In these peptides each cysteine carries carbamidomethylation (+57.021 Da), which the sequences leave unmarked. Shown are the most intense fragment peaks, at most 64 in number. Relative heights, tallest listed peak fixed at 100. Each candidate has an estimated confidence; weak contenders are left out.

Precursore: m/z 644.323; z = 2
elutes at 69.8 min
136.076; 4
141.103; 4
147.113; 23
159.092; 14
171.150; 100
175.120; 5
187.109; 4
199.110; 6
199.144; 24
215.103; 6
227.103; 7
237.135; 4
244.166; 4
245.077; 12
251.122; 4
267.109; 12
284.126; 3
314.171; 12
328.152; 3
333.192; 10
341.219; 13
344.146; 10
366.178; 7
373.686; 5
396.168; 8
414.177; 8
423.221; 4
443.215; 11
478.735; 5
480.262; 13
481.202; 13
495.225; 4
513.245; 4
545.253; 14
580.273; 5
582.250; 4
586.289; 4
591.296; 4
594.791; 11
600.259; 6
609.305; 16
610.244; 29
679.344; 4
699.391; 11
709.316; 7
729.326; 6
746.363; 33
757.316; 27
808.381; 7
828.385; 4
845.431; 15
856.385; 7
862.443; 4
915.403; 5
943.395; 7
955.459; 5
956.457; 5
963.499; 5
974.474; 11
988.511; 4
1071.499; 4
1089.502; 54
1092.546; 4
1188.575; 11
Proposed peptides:
1. VVDEVHEFWK | 0.99
Modified residues: none
Molecular formula: C61H86N14O17
Calculated monoisotopic mass: 1286.6295 Da
Explained intensity: 73%
Stretches of unproven order: none
Interpreted peaks: y1 147.113 | imm. W 159.092 | a2 171.150 | int VD-CO 187.109 | b2 199.144 | int VD 215.103 | int VH 237.135 | int DE 245.077 | int HE 267.109 | b3 314.171 | y2 333.192 | int VDE 344.146 | int EVH 366.178 | y5++ 373.686 | int HEF-H2O 396.168 | int HEF 414.177 | y6++ 423.221 | b4 443.215 | y7-H2O++ 478.735 | y3 480.262 | int DEVH 481.202 | int EVHE 495.225 | int VHEF 513.245 | y8++ 545.253 | y4-H2O 591.296 | y9++ 594.791 | int HEFW 600.259 | y4 609.305 | b6 679.344 | y5 746.363 | b7 808.381 | y6 845.431 | b8 955.459 | y7-H2O 956.457 | y7 974.474 | y8-H2O 1071.499 | y8 1089.502 | y9 1188.575

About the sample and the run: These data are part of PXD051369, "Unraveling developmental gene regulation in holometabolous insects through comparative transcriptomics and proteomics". The sample originates from Bombyx mori. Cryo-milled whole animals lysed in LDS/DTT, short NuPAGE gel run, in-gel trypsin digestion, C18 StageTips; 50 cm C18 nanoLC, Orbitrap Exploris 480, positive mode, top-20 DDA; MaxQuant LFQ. The protease here was trypsin. The spectra come from Orbitrap Exploris 480, and fragmentation was by HCD.